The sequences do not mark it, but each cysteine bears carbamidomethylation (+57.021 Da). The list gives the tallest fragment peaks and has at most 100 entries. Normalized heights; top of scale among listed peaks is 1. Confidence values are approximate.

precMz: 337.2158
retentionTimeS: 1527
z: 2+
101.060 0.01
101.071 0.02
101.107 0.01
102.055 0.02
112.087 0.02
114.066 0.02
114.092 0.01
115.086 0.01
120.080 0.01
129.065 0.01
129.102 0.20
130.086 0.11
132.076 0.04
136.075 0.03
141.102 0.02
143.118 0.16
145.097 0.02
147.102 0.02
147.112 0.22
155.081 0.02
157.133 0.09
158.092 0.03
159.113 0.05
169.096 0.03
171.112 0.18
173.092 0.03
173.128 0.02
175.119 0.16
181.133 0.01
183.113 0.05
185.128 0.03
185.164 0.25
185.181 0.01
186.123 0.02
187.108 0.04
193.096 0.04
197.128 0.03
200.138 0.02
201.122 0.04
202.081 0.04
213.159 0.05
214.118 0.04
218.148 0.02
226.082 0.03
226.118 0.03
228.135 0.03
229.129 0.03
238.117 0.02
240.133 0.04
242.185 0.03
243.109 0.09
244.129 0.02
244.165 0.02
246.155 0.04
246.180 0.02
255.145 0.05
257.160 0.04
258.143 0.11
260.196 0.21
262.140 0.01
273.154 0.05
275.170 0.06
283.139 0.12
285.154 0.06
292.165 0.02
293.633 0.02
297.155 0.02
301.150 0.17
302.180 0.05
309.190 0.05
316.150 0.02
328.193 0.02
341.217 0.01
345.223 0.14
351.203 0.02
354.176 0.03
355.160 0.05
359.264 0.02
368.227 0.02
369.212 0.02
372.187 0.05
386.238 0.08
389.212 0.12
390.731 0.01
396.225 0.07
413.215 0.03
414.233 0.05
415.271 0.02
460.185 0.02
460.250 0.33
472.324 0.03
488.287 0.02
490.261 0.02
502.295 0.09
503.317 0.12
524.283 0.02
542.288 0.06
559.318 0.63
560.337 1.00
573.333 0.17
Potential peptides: {"IGGSVLK": 0.99}
Elemental formula: C30H56N8O9 | Monoisotopic mass: 672.4170 Da | Bonds covered: 6 of 6 | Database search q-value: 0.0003 | Protein: C-CAP/cofactor C-like domain-containing protein (AXG93_613s1030, A0A176VNS2) | Residues: 86-92
Interpreted peaks:
- 101.107: imm. K
- 129.102: y1-H2O
- 130.086: y1-NH3
- 143.118: a2
- 147.112: y1
- 171.112: b2
- 200.138: a3
- 202.081: int(GGS)
- 226.118: int(GSV-H2O)
- 228.135: b3
- 242.185: y2-H2O
- 244.129: int(GSV)
- 260.196: y2
- 297.155: b4-H2O
- 301.150: int(GGSV)
- 359.264: y3
- 386.238: a5
- 396.225: b5-H2O
- 414.233: b5
- 503.317: y5
- 560.337: y6

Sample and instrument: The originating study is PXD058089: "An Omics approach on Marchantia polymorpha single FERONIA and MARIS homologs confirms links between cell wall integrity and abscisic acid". Organism: Marchantia polymorpha. Sample conditions: run type: fraction series; material: thallus with rhizoids; pooled conditions: Tak-1, Tak-2, Mpfer-1, Mpmri-1; extract: strong cation exchange fractionation; fraction: SCX fraction 5. Digestion enzyme: trypsin. The peptide ions were fragmented by HCD; the mass spectrometer was Q Exactive Plus.